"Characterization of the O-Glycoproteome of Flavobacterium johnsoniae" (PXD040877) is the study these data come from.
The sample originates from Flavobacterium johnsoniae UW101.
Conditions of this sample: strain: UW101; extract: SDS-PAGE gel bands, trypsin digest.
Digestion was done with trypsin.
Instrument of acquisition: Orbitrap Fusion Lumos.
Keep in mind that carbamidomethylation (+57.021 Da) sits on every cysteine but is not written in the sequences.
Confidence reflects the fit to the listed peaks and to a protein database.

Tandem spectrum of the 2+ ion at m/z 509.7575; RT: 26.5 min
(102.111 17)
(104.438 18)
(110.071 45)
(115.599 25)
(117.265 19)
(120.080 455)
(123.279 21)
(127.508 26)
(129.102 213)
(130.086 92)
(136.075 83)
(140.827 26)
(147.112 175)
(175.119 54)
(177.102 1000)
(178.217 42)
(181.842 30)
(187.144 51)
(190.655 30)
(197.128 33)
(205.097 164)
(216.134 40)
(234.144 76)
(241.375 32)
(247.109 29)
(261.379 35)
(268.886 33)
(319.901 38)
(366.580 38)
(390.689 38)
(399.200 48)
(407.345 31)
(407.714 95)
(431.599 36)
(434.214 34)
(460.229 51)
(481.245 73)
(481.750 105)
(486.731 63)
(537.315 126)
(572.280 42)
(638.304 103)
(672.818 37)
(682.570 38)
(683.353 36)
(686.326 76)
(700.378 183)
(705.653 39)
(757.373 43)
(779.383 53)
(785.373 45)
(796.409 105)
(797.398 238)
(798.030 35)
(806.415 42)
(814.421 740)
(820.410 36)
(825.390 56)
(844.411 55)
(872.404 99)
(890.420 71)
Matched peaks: 120.080 = immonium F; 129.102 = y1-H2O+; 130.086 = y1-NH3+; 136.075 = immonium Y; 147.112 = y1+; 177.102 = a2+; 205.097 = b2+; 216.134 = y2-H2O+; 234.144 = y2+; 399.200 = y6-NH3++; 407.714 = y6++; 434.214 = int. NYR; 481.245 = y7++; 537.315 = y4+; 638.304 = b5+; 683.353 = y5-NH3+; 700.378 = y5+; 757.373 = a6+; 785.373 = b6+; 796.409 = y6-H2O+; 797.398 = y6-NH3+; 814.421 = y6+; 844.411 = a7+; 872.404 = b7+
Peptide call: GFNYRFSK
Est. probability: 0.99
Other contenders: nothing close
Elemental formula: C48H67N13O12
Precursor mass error: -2.7 ppm
Explained intensity: 74%
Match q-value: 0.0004
From protein: RagB/SusD domain protein (Fjoh_4672, A5FAV5)
Residues: 205-212
Precursor neutral mass: 1017.500 Da